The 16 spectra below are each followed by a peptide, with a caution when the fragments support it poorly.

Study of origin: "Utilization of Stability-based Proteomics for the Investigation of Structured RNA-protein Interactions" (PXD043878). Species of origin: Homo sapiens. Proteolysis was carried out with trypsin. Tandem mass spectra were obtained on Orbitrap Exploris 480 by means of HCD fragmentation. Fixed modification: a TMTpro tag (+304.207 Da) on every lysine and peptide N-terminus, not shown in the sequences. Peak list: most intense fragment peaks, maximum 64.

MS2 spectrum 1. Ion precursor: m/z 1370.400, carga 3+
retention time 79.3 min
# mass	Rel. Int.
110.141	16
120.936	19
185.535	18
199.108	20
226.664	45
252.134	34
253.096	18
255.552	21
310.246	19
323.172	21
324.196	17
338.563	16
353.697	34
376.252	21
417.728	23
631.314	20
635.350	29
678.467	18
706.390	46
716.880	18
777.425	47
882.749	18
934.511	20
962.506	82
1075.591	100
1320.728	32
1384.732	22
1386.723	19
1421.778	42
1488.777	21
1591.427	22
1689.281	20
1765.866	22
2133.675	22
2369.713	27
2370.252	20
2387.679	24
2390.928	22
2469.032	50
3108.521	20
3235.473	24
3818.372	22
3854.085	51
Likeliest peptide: AMQAAGQIPATALLPTMTPDGLAVTPTPVPVVGSQM[+15.9949]TR
Probability correct: 60%
Other candidates: none close
Peaks accounted for: 1384.732: y13; 376.252: b1; 635.350: b3; 706.390: b4; 777.425: b5; 962.506: b7; 1075.591: b8; 631.314: y6-CH4SO; 1320.728: y13-CH4SO; 1421.778: y14-CH4SO; 934.511: a7

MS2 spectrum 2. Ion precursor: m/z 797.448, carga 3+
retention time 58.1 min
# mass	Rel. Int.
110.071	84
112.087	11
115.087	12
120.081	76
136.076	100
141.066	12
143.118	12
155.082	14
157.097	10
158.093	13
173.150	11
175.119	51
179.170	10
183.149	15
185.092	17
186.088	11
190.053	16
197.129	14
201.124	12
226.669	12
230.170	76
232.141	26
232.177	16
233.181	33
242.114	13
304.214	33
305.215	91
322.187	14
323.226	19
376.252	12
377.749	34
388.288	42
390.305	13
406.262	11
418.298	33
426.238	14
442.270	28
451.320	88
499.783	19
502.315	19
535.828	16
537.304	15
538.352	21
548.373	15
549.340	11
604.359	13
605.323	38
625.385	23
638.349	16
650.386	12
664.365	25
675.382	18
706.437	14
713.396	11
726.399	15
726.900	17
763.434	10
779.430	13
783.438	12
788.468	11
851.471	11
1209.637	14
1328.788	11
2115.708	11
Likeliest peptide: FRQDLMNIAGTTLSSK
Probability correct: 90%
Other candidates: none close
Calculated monoisotopic mass: 2389.3285 Da
Peaks accounted for: 451.320: y1; 538.352: y2; 625.385: y3; 851.471: b4; 426.238: b4^2+; 1209.637: b7; 605.323: b7^2+; 112.087: imm. R-NH3; 120.081: imm. F; 305.215: whole tag

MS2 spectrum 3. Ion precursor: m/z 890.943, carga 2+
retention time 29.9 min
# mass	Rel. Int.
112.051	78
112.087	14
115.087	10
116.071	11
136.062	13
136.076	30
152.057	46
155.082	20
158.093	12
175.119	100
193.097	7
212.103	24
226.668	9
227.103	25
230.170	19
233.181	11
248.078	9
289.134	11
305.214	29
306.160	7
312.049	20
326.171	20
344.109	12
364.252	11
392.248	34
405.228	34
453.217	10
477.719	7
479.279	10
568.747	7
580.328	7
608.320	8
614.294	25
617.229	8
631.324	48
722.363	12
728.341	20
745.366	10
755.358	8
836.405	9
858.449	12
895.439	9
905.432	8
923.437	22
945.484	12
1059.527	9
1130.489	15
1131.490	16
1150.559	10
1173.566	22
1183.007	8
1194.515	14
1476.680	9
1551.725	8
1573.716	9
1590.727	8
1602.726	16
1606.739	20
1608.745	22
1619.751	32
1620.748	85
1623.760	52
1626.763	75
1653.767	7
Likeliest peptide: SSENNSLNPEVMR
Probability correct: 99%
Other candidates: none close
Calculated monoisotopic mass: 1779.8746 Da
Peaks accounted for: 175.119: y1; 306.160: y2; 405.228: y3; 631.324: y5; 745.366: y6; 858.449: y7; 945.484: y8; 1059.527: y9; 1173.566: y10; 392.248: b1; 479.279: b2; 608.320: b3; 722.363: b4; 836.405: b5; 923.437: b6; 1150.559: b8; 158.093: y1-NH3; 289.134: y2-NH3; 614.294: y5-NH3; 728.341: y6-NH3; 905.432: b6-H2O; 364.252: a1; 580.328: a3; 895.439: a6; 326.171: PEV internal; 112.087: imm. R-NH3; 305.214: whole tag

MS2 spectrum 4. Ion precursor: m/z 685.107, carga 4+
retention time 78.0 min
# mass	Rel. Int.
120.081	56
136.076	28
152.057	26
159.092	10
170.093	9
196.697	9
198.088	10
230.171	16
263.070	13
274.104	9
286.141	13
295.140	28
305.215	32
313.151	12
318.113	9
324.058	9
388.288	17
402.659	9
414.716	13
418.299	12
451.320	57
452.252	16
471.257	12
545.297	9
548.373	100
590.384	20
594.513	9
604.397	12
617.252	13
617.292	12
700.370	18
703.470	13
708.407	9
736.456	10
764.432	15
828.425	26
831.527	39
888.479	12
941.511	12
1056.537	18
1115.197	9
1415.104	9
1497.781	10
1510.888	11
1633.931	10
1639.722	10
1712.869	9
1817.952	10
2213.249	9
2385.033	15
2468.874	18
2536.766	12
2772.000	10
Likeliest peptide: M[+15.9949]FTAGIDLM[+15.9949]DMASDILQPK
Probability correct: 45%
Other candidates: M[+15.9949]FTAGIDLMDM[+15.9949]ASDILQPK, 45%
Peaks accounted for (best match): 451.320: y1; 548.373: y2; 452.252: b1; 700.370: b3; 828.425: b5; 941.511: b6; 1056.537: b7; 764.432: b5-CH4SO; 274.104: ASD internal; 286.141: GID internal; 318.113: DMA internal; 120.081: imm. F; 305.215: whole tag

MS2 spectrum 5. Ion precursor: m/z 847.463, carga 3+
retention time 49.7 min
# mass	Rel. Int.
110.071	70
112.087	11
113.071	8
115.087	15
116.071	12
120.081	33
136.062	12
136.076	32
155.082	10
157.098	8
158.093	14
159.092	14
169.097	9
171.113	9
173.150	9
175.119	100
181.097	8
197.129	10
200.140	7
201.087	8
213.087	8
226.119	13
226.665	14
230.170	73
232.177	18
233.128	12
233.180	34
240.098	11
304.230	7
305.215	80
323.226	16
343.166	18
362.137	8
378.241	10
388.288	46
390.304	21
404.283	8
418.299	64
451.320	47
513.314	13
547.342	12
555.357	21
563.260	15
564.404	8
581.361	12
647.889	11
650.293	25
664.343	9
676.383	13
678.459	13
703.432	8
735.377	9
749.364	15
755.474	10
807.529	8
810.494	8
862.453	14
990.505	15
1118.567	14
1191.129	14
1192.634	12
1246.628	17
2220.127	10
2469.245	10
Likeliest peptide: IEEWKQQQLVSGMAER
Probability correct: 99%
Other candidates: none close
Calculated monoisotopic mass: 2539.3714 Da
Peaks accounted for: 175.119: y1; 563.260: y5; 650.293: y6; 749.364: y7; 990.505: y9; 1118.567: y10; 1246.628: y11; 418.299: b1; 547.342: b2; 676.383: b3; 862.453: b4; 647.889: b5^2+; 158.093: y1-NH3; 390.304: a1; 112.087: imm. R-NH3; 159.092: imm. W; 305.215: whole tag

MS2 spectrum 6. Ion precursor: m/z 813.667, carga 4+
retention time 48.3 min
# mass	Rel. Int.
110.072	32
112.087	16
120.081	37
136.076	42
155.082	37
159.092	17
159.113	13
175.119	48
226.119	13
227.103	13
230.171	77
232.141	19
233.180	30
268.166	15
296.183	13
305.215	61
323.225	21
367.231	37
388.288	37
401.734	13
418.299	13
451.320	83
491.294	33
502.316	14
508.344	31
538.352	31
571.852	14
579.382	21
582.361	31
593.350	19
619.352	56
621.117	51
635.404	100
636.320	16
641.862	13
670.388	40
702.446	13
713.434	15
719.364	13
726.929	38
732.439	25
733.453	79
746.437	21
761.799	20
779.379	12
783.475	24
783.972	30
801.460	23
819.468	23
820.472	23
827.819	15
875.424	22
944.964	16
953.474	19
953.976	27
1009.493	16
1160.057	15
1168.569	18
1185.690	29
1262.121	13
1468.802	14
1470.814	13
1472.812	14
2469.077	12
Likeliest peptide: WQLSVATEQPELEGPREGYGGFRGQR
Probability correct: 60%
Other candidates: none close
Peaks accounted for: 175.119: y1; 491.294: b1; 619.352: b2; 732.439: b3; 819.468: b4; 801.460: b4-H2O; 112.087: imm. R-NH3; 120.081: imm. F; 136.076: imm. Y; 159.092: imm. W; 305.215: whole tag; 820.472: b4 iso1

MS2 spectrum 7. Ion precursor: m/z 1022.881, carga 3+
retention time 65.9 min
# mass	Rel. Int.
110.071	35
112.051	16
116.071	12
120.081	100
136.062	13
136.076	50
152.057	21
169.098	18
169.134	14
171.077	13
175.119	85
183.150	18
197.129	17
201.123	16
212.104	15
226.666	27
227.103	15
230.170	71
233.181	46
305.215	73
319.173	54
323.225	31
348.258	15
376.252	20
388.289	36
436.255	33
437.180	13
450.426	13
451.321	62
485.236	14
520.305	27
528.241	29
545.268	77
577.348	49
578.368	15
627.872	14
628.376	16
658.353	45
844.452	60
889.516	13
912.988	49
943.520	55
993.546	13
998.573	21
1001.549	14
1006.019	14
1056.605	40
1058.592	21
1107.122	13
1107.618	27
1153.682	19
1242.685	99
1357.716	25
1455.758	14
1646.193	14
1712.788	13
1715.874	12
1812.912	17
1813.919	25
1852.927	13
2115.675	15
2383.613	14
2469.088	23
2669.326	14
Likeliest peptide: MGLKDTPTQEDWLVSVLPEGSR
Probability correct: 99%
Other candidates: none close
Calculated monoisotopic mass: 3065.6353 Da
Peaks accounted for: 175.119: y1; 319.173: y3; 545.268: y5; 658.353: y6; 844.452: y8; 943.520: y9; 1056.605: y10; 1242.685: y11; 1357.716: y12; 1715.874: y15; 1812.912: y16; 436.255: b1; 1153.682: b5; 577.348: b5^2+; 627.872: b6^2+; 912.988: b11^2+; 1006.019: b12^2+; 528.241: y5-NH3; 578.368: a3; 227.103: PE internal; 305.215: whole tag; 628.376: b6^2+ iso1; 1813.919: y16 iso1

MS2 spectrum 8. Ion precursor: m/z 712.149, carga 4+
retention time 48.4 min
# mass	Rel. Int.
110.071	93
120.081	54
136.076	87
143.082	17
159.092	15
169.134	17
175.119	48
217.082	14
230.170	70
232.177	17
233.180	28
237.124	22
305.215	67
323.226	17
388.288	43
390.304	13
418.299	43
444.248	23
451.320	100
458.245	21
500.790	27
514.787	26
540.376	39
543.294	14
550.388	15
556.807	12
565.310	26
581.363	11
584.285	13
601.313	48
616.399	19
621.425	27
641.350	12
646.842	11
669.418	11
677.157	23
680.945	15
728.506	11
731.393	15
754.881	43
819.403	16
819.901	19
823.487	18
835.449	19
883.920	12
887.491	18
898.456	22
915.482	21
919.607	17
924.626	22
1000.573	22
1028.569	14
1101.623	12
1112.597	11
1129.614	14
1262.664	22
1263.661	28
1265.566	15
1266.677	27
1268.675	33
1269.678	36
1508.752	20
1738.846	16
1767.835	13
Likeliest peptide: RGFCFITYTDEEPVKK
Probability correct: 98%
Other candidates: none close
Calculated monoisotopic mass: 2844.5666 Da
Peaks accounted for: 451.320: y1; 540.376: y4^2+; 669.418: y6^2+; 915.482: b5; 458.245: b5^2+; 1028.569: b6; 514.787: b6^2+; 1129.614: b7; 565.310: b7^2+; 646.842: b8^2+; 1508.752: b10; 754.881: b10^2+; 819.403: b11^2+; 883.920: b12^2+; 898.456: b5-NH3; 1112.597: b7-NH3; 887.491: a5; 1000.573: a6; 1101.623: a7; 120.081: imm. F; 136.076: imm. Y; 305.215: whole tag; 819.901: b11^2+ iso1

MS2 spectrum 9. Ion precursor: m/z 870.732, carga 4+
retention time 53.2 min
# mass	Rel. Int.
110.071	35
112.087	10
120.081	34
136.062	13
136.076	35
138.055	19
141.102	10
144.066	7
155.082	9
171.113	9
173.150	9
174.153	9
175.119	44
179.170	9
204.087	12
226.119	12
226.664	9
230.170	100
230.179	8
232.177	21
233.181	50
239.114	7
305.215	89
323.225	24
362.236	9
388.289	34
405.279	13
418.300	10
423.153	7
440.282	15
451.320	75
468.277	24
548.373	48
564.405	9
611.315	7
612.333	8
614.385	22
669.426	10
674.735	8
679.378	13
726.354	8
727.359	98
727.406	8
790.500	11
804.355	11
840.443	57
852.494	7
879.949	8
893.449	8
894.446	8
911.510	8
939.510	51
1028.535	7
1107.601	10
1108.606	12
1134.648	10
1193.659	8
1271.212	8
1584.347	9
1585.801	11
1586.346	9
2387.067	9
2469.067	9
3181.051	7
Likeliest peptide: YGSDIVPFSKVDEEQMKYK
Probability correct: 90%
Other candidates: none close
Calculated monoisotopic mass: 3478.9164 Da
Peaks accounted for: 451.320: y1; 614.385: y2; 1271.212: y13^2+; 468.277: b1; 612.333: b3; 727.359: b4; 840.443: b5; 939.510: b6; 440.282: a1; 120.081: imm. F; 136.076: imm. Y; 305.215: whole tag

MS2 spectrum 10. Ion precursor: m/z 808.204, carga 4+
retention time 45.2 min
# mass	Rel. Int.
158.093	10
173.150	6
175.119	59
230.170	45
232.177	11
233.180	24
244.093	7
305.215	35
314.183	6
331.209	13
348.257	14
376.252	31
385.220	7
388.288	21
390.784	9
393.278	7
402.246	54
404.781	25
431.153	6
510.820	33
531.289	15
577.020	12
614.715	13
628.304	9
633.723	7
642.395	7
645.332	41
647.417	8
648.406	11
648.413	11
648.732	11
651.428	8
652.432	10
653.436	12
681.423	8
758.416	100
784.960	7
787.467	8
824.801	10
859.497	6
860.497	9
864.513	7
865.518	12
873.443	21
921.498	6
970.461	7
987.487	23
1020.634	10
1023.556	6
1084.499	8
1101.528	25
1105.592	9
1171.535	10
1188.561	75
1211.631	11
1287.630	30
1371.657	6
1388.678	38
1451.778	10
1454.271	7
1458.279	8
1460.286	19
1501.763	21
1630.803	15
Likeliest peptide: AKPDFKELTVSNNDINEAGVR
Probability correct: 99%
Other candidates: none close
Calculated monoisotopic mass: 3228.7924 Da
Peaks accounted for: 175.119: y1; 331.209: y3; 402.246: y4; 531.289: y5; 645.332: y6; 758.416: y7; 873.443: y8; 987.487: y9; 1101.528: y10; 1188.561: y11; 1287.630: y12; 1388.678: y13; 1501.763: y14; 1630.803: y15; 1105.592: y17^2+; 1211.631: y19^2+; 376.252: b1; 404.781: b2^2+; 1020.634: b4; 510.820: b4^2+; 577.020: b7^3+; 614.715: b8^3+; 681.423: b10^3+; 824.801: b14^3+; 158.093: y1-NH3; 314.183: y3-NH3; 385.220: y4-NH3; 628.304: y6-NH3; 970.461: y9-NH3; 1084.499: y10-NH3; 1171.535: y11-NH3; 1371.657: y13-NH3; 348.257: a1; 244.093: NE internal; 431.153: SNND internal; 921.498: PDFKE internal; 305.215: whole tag

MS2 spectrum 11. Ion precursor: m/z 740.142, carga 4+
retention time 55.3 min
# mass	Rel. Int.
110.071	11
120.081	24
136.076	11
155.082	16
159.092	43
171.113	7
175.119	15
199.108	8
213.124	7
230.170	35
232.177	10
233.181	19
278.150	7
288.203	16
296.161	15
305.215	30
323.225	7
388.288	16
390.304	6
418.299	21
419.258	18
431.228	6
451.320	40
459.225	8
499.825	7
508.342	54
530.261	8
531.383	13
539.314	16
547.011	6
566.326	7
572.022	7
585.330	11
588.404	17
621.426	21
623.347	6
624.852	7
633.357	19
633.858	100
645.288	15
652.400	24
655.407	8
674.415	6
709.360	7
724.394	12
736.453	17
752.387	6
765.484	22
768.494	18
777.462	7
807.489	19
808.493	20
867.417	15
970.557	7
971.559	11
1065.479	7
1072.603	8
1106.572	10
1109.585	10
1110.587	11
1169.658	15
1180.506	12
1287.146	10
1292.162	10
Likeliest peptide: NFGEDM[+15.9949]DDERLKDLFGK
Probability correct: 99%
Other candidates: none close
Calculated monoisotopic mass: 2956.5422 Da
Peaks accounted for: 451.320: y1; 508.342: y2; 655.407: y3; 768.494: y4; 572.022: y9^3+; 419.258: b1; 566.326: b2; 623.347: b3; 752.387: b4; 867.417: b5; 1065.479: b7-CH4SO; 1180.506: b8-CH4SO; 724.394: a4; 808.493: KDLF internal; 120.081: imm. F; 305.215: whole tag

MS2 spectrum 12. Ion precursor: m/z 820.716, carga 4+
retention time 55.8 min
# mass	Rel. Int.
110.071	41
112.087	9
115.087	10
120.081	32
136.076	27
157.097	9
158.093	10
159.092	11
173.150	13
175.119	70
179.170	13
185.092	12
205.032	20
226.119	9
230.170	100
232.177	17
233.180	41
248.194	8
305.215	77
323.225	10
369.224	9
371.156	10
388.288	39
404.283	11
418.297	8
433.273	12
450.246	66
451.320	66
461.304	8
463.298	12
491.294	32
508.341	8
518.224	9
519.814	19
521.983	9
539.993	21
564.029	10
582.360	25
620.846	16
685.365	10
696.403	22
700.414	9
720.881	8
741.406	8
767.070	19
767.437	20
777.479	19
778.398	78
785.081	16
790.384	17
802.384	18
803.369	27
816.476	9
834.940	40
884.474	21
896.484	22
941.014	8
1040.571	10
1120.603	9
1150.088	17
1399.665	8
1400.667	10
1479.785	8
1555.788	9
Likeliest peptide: WKDSDEADLVLAKEANMK
Probability correct: 99%
Other candidates: none close
Calculated monoisotopic mass: 3278.8327 Da
Peaks accounted for: 451.320: y1; 582.360: y2; 696.403: y3; 767.437: y4; 896.484: y5; 700.414: y7^2+; 491.294: b1; 519.814: b3^2+; 620.846: b5^2+; 685.365: b6^2+; 720.881: b7^2+; 1555.788: b8; 778.398: b8^2+; 834.940: b9^2+; 884.474: b10^2+; 941.014: b11^2+; 463.298: a1; 159.092: imm. W; 305.215: whole tag

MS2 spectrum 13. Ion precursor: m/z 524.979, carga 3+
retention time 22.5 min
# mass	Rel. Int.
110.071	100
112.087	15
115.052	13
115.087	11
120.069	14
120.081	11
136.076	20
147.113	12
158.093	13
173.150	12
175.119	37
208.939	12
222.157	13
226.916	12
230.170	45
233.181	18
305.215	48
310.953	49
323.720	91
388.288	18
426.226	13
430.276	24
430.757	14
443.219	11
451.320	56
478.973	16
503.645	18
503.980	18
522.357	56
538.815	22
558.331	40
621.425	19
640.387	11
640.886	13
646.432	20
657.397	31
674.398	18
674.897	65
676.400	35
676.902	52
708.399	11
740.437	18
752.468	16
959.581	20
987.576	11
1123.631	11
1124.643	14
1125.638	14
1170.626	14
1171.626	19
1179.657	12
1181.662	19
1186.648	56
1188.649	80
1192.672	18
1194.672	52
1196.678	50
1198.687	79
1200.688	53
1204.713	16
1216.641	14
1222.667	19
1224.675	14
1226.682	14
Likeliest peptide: NRVM[+15.9949]MVAK
Probability correct: 85%
Other candidates: none close
Calculated monoisotopic mass: 1571.9137 Da
Peaks accounted for: 451.320: y1; 522.357: y2; 621.425: y3; 752.468: y4; 558.331: b2-NH3; 657.397: b3-NH3; 987.576: b6-CH4SO; 646.432: a3; 503.645: prec-CH4SO^3+; 112.087: imm. R-NH3; 305.215: whole tag; 503.980: prec-CH4SO^3+ iso1

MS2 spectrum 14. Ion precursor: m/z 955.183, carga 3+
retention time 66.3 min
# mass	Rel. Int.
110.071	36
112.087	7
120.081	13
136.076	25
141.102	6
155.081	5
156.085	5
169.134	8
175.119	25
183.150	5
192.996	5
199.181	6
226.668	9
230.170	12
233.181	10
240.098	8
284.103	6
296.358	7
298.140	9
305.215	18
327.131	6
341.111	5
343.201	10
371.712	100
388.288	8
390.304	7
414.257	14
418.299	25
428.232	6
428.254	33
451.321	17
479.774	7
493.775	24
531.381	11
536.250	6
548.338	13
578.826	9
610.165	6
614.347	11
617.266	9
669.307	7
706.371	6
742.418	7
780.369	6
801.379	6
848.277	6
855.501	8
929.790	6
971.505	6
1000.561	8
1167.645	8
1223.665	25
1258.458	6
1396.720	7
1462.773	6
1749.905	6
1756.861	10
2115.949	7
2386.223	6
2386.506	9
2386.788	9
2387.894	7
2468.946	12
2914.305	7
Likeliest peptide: AATHGLMLGALQGDGPLPAELEELR
Probability correct: 90%
Other candidates: none close
Calculated monoisotopic mass: 2862.5234 Da
Peaks accounted for: 175.119: y1; 1223.665: y11; 548.338: b3; 343.201: b4^2+; 742.418: b5; 371.712: b5^2+; 855.501: b6; 428.254: b6^2+; 493.775: b7^2+; 578.826: b9^2+; 614.347: b10^2+; 155.081: GP internal; 298.140: PAE internal; 327.131: GDGP internal; 669.307: PAELEE internal; 110.071: imm. H; 112.087: imm. R-NH3; 305.215: whole tag

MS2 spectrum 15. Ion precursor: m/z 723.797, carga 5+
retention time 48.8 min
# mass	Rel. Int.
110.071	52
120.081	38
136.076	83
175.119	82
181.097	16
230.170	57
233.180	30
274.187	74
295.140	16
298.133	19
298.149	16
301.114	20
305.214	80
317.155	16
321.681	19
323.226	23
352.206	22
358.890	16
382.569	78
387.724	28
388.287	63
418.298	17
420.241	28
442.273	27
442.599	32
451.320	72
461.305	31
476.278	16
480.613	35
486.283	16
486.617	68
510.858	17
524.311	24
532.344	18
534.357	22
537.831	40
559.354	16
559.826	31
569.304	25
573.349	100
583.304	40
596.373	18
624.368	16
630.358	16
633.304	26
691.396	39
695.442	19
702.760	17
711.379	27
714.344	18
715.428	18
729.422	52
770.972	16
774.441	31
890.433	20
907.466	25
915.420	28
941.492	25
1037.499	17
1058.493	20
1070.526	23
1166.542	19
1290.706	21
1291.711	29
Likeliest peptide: HAEKAPTNIVYKIDDMTAAPM[+15.9949]DVR
Probability correct: 85%
Other candidates: none close
Calculated monoisotopic mass: 3613.9418 Da
Peaks accounted for: 175.119: y1; 274.187: y2; 633.304: y5; 317.155: y5^2+; 442.273: b1; 321.681: b3^2+; 537.831: b4^2+; 358.890: b4^3+; 573.349: b5^2+; 382.569: b5^3+; 729.422: b8^2+; 486.617: b8^3+; 524.311: b9^3+; 569.304: y5-CH4SO; 711.379: y7-CH4SO; 1058.493: y10-CH4SO; 695.442: VYK internal; 110.071: imm. H; 136.076: imm. Y; 305.214: whole tag

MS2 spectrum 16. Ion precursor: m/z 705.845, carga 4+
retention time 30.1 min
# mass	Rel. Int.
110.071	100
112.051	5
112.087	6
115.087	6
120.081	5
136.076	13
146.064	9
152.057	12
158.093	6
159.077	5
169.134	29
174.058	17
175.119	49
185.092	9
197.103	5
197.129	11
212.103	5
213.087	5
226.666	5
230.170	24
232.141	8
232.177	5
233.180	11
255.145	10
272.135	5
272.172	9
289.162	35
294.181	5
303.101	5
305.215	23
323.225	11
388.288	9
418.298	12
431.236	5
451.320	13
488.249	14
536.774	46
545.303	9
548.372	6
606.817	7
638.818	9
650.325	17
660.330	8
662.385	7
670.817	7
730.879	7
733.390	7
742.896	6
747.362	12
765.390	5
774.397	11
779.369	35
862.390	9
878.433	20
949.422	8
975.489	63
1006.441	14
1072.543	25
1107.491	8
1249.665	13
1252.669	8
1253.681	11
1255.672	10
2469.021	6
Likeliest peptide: LM[+15.9949]ENM[+15.9949]RNDIASHPPVEGSYAPR
Probability correct: 90%
Other candidates: none close
Calculated monoisotopic mass: 2819.3655 Da
Peaks accounted for: 175.119: y1; 272.172: y2; 650.325: y6; 779.369: y7; 878.433: y8; 975.489: y9; 488.249: y9^2+; 1072.543: y10; 536.774: y10^2+; 418.298: b1; 670.817: b8^2+; 158.093: y1-NH3; 255.145: y2-NH3; 159.077: AS internal; 169.134: PV-CO internal; 197.129: PV internal; 294.181: PPV internal; 110.071: imm. H; 112.087: imm. R-NH3; 136.076: imm. Y; 305.215: whole tag